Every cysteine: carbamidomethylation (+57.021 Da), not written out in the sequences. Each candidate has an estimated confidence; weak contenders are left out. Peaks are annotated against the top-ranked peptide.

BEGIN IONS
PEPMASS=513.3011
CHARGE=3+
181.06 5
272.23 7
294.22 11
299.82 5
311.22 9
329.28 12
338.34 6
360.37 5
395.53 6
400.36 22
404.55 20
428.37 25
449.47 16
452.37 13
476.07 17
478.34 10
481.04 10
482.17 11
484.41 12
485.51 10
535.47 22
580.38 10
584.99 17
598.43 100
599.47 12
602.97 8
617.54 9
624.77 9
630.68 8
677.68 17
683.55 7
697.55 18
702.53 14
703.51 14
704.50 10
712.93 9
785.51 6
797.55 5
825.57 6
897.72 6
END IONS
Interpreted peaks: 272.23 is y2 | 598.43 is y11++ | 484.41 is y13+++ | 294.22 is b5++ | 785.51 is b7 | 428.37 is a4
Possible sequences: {"SRVLMTPLALSPPR": "high, 90%"}
Elemental formula: C68H120N20O18S | Calculated monoisotopic mass: 1536.8810 Da | Error: +0.3 ppm | Intensity explained: 30% | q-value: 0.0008 | Residues whose order the peaks leave open: R2-V3, L4-M5, T6-P7, L8-P12, P13-R14

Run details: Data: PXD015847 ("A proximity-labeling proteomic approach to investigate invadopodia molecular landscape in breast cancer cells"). Species: Homo sapiens. Recorded for this sample: strain: MDA-MB-231; material: cells; extract: avidin pulldown of biotinylated proteins. Proteolysis: trypsin. Instrument of acquisition: LTQ Orbitrap Velos. The fragment scans are low resolution (about ±0.5 m/z).